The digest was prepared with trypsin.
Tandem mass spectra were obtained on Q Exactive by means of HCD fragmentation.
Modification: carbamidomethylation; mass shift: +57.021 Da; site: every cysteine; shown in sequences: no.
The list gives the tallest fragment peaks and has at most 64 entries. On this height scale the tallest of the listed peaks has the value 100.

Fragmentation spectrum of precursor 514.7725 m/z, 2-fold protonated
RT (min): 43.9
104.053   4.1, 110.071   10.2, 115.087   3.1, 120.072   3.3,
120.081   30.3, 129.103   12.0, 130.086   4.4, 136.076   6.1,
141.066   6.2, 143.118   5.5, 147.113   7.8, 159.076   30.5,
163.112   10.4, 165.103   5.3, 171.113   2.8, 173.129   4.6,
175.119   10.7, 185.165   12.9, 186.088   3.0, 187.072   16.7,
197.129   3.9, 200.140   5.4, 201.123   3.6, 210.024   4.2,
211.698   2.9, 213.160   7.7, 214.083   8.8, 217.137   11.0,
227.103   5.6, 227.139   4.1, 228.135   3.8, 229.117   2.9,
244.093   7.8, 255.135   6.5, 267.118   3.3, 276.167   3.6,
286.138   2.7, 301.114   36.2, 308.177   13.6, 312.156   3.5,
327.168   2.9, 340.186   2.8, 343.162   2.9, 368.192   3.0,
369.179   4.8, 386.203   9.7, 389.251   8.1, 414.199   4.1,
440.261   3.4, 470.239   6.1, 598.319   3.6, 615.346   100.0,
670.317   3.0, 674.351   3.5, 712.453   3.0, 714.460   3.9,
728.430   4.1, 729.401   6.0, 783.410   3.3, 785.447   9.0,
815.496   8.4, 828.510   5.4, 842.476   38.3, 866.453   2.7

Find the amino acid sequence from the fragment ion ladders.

The neutral mass of the precursor (m/z 514.7725, 2+) is 1027.530 Da.

y series, read from the C-terminus, beginning at water plus a proton (19.018):
y1 175.119: +156.101 = R
y2 276.167: +101.048 = T
y3 389.251: +113.084 = L/I
y5 615.346: +226.095 = a mass that would fit E + P
y6 728.430: +113.084 = L/I
y7 785.447: +57.017 = G
y8 842.476: +57.029 = G
How far from the last y ion to MH+? 186.06 = a mass that would fit W, or A + D, or E + G

Starting from a proton (1.007), the b series reads from the N-terminus:
b? 187.072: +186.065 = a mass that would fit W, or A + D, or E + G
b? 244.093: +57.021 = G
b? 301.114: +57.021 = G
b? 414.199: +113.085 = L/I

Reading, N- to C-terminus: [gap 186.065]GGL[gap 226.095]LTR (unresolved stretches are given as masses). Mass does not tell L from I, so L stands for either.

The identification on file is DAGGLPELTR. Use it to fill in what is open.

DA weighs 186.064, for the gap of 186.065.
PE weighs 226.095, for the gap of 226.095.
Whole peptide: calculated 1027.530 Da, measured 1027.530.

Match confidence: 0.99
Fragment matches: 143.12 (internal GL-CO) | 159.08 (a2) | 171.11 (internal GL) | 175.12 (y1) | 186.09 (internal AGG) | 187.07 (b2) | 227.10 (internal PE) | 228.14 (internal GGL) | 244.09 (b3) | 276.17 (y2) | 301.11 (b4) | 308.18 (y5 2+) | 340.19 (internal LPE) | 386.20 (a5) | 389.25 (y3) | 414.20 (b5) | 598.32 (y5-NH3) | 615.35 (y5) | 728.43 (y6) | 785.45 (y7) | 842.48 (y8)